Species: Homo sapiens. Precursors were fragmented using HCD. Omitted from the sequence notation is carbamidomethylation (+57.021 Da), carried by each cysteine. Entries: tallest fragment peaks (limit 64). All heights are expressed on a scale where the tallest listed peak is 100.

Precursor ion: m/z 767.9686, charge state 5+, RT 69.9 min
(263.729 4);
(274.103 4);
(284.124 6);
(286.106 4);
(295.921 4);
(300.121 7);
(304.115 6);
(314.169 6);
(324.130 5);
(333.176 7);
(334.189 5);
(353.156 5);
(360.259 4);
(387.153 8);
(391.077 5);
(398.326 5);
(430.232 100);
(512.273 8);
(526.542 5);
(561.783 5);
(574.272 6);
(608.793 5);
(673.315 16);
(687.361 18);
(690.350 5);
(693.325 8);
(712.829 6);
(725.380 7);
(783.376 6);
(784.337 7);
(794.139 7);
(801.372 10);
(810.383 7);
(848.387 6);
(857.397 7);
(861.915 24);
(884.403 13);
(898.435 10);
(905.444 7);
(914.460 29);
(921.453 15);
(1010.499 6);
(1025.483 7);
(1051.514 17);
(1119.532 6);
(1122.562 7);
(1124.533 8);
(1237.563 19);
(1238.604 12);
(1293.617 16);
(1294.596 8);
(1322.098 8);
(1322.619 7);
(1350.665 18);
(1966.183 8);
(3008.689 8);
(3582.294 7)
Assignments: 333.176 = y3 +DAK, 430.232 = y4 +P, 673.315 = y6 +QD, 801.372 = y7 +Q, 914.460 = y8 +L, 1051.514 = y9 +H, 1122.562 = y10 +A, 561.783 = y10 2+, 1237.563 = y11 +D, 1350.665 = y12 +L, 725.380 = y13 2+ +V, 861.915 = y16 2+ +SDA, 783.376 = y7-H2O, 784.337 = y7-NH3, 274.103 = SDA internal, 284.124 = PDA internal, 304.115 = SES internal, 324.130 = EGH internal
ID: LFTSESVGEGHPDKICDQISDAVLDAHLQQDPDAK (confidence 90%)
Modifications: only the fixed ones
Share of listed intensity explained: 50%
From protein: S-adenosylmethionine synthase isoform type-2 (MAT2A, P31153)
Organism: Homo sapiens